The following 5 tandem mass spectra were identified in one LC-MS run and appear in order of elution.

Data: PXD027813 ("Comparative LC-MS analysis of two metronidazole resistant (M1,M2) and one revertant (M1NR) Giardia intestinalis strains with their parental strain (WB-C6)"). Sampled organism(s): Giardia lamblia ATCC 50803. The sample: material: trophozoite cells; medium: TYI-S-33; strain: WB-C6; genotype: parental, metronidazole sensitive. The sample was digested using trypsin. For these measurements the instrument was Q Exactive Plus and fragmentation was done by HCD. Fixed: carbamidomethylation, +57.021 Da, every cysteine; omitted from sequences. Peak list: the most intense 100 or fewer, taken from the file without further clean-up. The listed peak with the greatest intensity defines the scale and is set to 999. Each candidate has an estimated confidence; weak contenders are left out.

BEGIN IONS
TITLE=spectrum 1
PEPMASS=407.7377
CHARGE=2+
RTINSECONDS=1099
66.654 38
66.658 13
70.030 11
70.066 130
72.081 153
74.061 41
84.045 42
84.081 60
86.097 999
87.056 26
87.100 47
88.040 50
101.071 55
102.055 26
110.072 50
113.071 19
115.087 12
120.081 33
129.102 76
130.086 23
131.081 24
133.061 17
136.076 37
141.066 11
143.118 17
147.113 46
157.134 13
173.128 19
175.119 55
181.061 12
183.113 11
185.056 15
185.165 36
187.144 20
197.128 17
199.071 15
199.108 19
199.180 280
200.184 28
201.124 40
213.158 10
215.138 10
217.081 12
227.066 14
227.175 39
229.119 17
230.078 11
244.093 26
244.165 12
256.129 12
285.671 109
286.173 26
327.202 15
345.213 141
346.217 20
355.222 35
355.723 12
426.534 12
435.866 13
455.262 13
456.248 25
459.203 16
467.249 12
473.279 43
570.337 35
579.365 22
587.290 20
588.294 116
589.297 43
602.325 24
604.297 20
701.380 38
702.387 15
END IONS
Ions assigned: 70.066 Imm-P, 74.061 Imm-T, 84.045 Imm-Q-NH3, 84.081 Imm-K-NH3, 86.097 Imm-L/I, 87.100 Imm-L/I isotope, 88.040 Imm-D, 101.071 Imm-Q, 129.102 y1-H2O, 130.086 y1-NH3, 147.113 y1, 199.108 internal-PT, 199.180 a2, 200.184 a2 isotope, 201.124 internal-ID-CO, 227.175 b2, 229.119 internal-ID, 244.093 internal-DQ, 327.202 y3-H2O, 345.213 y3, 346.217 y3 isotope, 455.262 y4-H2O, 456.248 y4-NH3, 473.279 y4, 588.294 y5, 589.297 y5 isotope, 701.380 y6, 702.387 y6 isotope
Match: LIDQPTK
ID confidence: firm, 99%
Formula: C36H63N9O12
Mass error: +1.5 ppm
Intensity explained: 69%
Species: Giardia intestinalis
Stretches of unproven order: P5-T6

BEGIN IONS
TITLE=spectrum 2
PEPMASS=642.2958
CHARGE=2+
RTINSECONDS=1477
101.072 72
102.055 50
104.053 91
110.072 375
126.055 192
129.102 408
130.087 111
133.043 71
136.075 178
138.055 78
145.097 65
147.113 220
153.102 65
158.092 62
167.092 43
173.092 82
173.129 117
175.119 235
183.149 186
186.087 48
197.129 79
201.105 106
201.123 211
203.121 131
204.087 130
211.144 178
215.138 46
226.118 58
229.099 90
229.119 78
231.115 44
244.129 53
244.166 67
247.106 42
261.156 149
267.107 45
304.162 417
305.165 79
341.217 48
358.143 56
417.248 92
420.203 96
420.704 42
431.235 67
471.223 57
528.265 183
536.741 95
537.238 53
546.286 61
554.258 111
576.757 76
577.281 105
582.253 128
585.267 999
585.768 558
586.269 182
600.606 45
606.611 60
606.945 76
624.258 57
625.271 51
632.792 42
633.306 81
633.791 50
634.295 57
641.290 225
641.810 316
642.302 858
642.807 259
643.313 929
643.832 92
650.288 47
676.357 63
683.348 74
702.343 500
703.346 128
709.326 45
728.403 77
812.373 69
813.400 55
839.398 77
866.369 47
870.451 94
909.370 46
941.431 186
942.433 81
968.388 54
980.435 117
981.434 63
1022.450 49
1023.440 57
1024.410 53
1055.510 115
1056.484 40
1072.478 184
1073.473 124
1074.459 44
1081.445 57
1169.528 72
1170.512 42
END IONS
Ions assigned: 102.055 Imm-E, 110.072 Imm-H, 158.092 y1-NH3, 175.119 y1, 201.123 a2, 229.119 b2, 304.162 y2, 305.165 y2 isotope, 420.203 y7^2+, 420.704 y7^2+ isotope, 554.258 a5, 582.253 b5, 633.791 precursor-NH3^2+, 634.295 precursor-NH3^2+ isotope, 642.302 precursor^2+, 642.807 precursor^2+ isotope, 702.343 y6, 703.346 y6 isotope, 839.398 y7, 980.435 b9, 981.434 b9 isotope
Match: DLSEHPVSDER
ID confidence: firm, 98%
Formula: C52H82N16O22
Mass error: -1.5 ppm
Intensity explained: 29%
Species: Giardia intestinalis
Stretches of unproven order: D1-L2, S3-E4, P6-D9
Looks chimeric with: LPMEEHEGVNK (2+, m/z 641.81): 147.113 y1, 211.144 b2, 261.156 y2, 417.248 y4, 546.286 y5, 683.348 y6, 866.369 b7, 941.431 y8, 1072.478 y9, 1169.528 y10

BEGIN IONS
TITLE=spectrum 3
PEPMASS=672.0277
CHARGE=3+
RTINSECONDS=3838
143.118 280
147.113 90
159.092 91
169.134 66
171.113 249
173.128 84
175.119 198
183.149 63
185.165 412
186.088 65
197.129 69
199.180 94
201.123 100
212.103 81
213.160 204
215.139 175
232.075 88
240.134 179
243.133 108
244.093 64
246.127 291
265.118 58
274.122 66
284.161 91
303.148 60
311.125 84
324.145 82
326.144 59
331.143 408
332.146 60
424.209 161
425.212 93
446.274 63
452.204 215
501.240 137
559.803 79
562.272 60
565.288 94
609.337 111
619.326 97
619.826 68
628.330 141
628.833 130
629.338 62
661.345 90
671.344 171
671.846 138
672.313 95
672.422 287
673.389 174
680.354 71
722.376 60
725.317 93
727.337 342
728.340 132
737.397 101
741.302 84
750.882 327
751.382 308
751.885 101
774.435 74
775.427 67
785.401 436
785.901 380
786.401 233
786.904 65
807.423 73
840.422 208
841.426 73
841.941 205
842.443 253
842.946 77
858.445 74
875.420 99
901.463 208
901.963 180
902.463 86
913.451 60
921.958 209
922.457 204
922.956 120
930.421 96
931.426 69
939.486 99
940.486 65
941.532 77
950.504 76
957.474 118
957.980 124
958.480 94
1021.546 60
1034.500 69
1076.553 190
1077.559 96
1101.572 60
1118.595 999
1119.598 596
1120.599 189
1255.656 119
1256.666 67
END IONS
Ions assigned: 175.119 y1, 185.165 a2, 213.160 b2, 326.144 internal-PNN, 425.212 internal-PNNV, 501.240 y4, 562.272 internal-PNNVH, 661.345 internal-PNNVHV, 727.337 y6, 728.340 y6 isotope, 750.882 y13^2+, 751.382 y13^2+ isotope, 751.885 y13^2+ 2nd isotope, 807.423 y14^2+, 840.422 y7, 841.426 y7 isotope, 901.463 y16^2+, 901.963 y16^2+ isotope, 902.463 y16^2+ 2nd isotope, 939.486 y8, 940.486 y8 isotope, 1076.553 y9, 1077.559 y9 isotope
Match: VLSTLPNNVHVIPEPNDR
ID confidence: firm, 99%
Formula: C88H144N26O28
Mass error: -1.5 ppm
Intensity explained: 25%
Species: Giardia intestinalis
Stretches of unproven order: V1-L2, S3-T4, P6-V9, P13-E14, P15-D17

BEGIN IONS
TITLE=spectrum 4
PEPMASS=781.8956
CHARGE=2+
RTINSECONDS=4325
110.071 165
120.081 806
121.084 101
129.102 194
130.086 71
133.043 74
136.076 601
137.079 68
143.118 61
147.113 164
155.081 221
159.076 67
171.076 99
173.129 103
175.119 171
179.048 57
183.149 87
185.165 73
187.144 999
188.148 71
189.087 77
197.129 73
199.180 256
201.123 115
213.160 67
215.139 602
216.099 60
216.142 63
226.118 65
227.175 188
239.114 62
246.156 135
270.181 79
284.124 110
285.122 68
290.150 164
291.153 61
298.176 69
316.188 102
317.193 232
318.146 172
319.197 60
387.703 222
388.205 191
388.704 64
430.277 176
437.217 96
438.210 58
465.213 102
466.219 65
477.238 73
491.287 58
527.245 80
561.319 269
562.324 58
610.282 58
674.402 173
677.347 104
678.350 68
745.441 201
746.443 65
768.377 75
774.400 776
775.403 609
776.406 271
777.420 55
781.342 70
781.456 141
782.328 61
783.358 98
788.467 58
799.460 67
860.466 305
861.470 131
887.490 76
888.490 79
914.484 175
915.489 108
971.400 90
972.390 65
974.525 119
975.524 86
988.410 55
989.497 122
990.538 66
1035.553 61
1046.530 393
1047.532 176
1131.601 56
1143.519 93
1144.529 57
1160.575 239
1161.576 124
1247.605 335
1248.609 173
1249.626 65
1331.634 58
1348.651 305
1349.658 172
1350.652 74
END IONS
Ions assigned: 175.119 y1, 187.144 a2, 188.148 a2 isotope, 197.129 b2-H2O, 215.139 b2, 216.142 b2 isotope, 246.156 y2, 298.176 b3-H2O, 316.188 b3, 317.193 y3, 430.277 y4, 561.319 y5, 562.324 y5 isotope, 674.402 y6, 745.441 y7, 746.443 y7 isotope, 860.466 y8, 861.470 y8 isotope, 1046.530 y10, 1047.532 y10 isotope, 1160.575 y11, 1161.576 y11 isotope, 1247.605 y12, 1248.609 y12 isotope, 1331.634 y13-NH3, 1348.651 y13, 1349.658 y13 isotope, 1350.652 y13 2nd isotope
Match: TLTSNGEDALMLAAR
ID confidence: firm, 99%
Formula: C64H111N19O24S
Mass error: -0.2 ppm
Intensity explained: 38%
Species: Giardia intestinalis
Stretches of unproven order: T1-L2, G6-E7

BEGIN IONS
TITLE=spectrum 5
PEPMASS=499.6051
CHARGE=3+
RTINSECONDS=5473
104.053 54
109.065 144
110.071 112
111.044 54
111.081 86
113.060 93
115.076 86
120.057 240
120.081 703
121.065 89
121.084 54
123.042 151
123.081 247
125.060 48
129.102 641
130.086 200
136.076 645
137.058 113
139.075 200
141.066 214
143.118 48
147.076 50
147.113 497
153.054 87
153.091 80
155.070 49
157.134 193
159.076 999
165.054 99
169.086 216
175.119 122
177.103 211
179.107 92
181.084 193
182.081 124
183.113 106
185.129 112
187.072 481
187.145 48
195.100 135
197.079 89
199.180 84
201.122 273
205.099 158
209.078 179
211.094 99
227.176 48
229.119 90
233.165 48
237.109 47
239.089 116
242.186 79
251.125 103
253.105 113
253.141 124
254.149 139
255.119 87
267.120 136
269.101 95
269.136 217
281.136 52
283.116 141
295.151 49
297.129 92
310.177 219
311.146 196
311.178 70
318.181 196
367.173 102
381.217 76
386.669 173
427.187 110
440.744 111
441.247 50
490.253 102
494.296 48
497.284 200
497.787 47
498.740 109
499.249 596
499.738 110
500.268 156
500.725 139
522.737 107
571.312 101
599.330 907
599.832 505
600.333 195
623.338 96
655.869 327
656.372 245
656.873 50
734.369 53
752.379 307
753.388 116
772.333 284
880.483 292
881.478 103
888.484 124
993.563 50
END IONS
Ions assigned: 120.081 Imm-F, 121.084 Imm-F isotope, 129.102 y1-H2O, 130.086 y1-NH3, 136.076 Imm-Y, 147.076 y2-NH3^2+, 147.113 y1, 157.134 internal-AI-CO, 159.076 a2, 177.103 internal-GF-CO, 185.129 internal-AI, 187.072 b2, 205.099 internal-GF, 242.186 internal-LK, 310.177 y2, 311.178 y2 isotope, 318.181 internal-IGF, 381.217 y3, 440.744 y7^2+, 441.247 y7^2+ isotope, 494.296 y4, 497.284 y8^2+, 497.787 y8^2+ isotope, 500.268 internal-LKEE, 599.330 y10^2+, 599.832 y10^2+ isotope, 600.333 y10^2+ 2nd isotope, 623.338 y5, 655.869 y11^2+, 656.372 y11^2+ isotope, 656.873 y11^2+ 2nd isotope, 734.369 y6-H2O, 752.379 y6, 753.388 y6 isotope, 880.483 y7, 993.563 y8
Match: DAIGFLKEELAYK
ID confidence: firm, 99%
Formula: C70H109N15O21
Mass error: +0.8 ppm
Intensity explained: 54%
Species: Giardia intestinalis
Stretches of unproven order: D1-A2, G4-F5